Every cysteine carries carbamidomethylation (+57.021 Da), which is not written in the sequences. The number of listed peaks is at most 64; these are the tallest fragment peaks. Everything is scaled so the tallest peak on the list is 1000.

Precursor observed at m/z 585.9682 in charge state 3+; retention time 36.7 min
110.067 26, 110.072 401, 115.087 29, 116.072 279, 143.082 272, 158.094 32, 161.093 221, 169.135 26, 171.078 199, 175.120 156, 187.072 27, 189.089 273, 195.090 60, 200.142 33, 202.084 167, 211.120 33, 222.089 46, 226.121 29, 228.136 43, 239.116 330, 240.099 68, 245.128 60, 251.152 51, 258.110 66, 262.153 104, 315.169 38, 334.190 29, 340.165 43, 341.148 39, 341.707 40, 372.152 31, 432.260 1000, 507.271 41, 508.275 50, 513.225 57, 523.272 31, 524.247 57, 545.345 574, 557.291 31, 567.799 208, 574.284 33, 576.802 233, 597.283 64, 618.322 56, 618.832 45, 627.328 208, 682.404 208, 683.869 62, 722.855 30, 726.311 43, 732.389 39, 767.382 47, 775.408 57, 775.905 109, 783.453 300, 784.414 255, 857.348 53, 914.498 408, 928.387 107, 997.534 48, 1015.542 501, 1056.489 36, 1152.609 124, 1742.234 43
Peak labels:
imm(H) 110.072
y(1)-NH3 158.094
a(2) 161.093
b(2)-H2O 171.078
y(1) 175.120
b(2) 189.089
int(NL-CO) 200.142
int(SN) 202.084
int(TH-CO) 211.120
int(NL) 228.136
int(TH) 239.116
y(2)-NH3 245.128
int(HL) 251.152
b(3)-H2O 258.110
y(2) 262.153
int(SNL) 315.169
int(THT) 340.165
y(6)(2+) 341.707
b(4)-H2O 372.152
y(4) 432.260
y(9)(2+) 508.275
y(14)(3+) 523.272
y(5) 545.345
y(10)-H2O(2+) 567.799
y(10)(2+) 576.802
y(11)-H2O(2+) 618.322
y(11)(2+) 627.328
y(6) 682.404
y(12)(2+) 683.869
y(14)-H2O(2+) 775.408
y(7) 783.453
y(14)(2+) 784.414
y(8) 914.498
y(9)-H2O 997.534
y(9) 1015.542
b(10)-H2O 1056.489
y(10) 1152.609
Call: STSNLTHTMTHLGISR, 99%
Mods: none
Formula: C72H122N24O25S
Intensity explained: 79%
Cleavages seen: 12 of 15
Source protein: CREB-regulated transcription coactivator 2 (CRTC2, Q53ET0)
Position in protein: 306-321

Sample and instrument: Sample origin: Homo sapiens. Fragmentation technique: HCD.